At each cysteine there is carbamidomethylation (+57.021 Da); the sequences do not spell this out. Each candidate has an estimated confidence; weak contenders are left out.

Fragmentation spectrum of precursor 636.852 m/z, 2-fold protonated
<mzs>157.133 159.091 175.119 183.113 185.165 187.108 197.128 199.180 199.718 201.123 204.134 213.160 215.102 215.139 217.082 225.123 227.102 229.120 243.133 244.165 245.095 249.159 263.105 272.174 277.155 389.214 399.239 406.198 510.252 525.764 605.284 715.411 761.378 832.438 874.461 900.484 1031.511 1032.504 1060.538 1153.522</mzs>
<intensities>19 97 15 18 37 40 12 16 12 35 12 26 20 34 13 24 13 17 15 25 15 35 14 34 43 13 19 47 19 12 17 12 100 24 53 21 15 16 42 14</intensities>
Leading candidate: VLWIGVSEGANK, strong
Mods: none
Monoisotopic mass: 1271.6874 Da
Backbone bonds with an ion: 5 of 11
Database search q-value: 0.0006
Protein: RNA 2',3'-cyclic phosphodiesterase (aq_768, O66967)
Location: 91-102
Organism: Aquifex aeolicus
Residues the ladder does not order: V1-L2, G5-V6, S7-E8, G9-K12
Interpreted peaks:
761.378	y8
159.091	immonium W
874.461	y9
1060.538	y10
185.165	a2
213.160	b2
399.239	b3
605.284	y6
389.214	y4

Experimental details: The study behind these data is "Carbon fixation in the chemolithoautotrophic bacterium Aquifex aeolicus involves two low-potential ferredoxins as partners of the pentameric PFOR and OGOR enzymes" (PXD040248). Sampled organism(s): Aquifex aeolicus. Experimental condition: strain: VF5; material: cells; medium: SME mineral medium with thiosulfate under H2/CO2; time: late exponential phase; extract: total protein extract (5% SDS), S-Trap digestion. The digest was prepared with trypsin. Spectra from Q Exactive, fragmentation method HCD.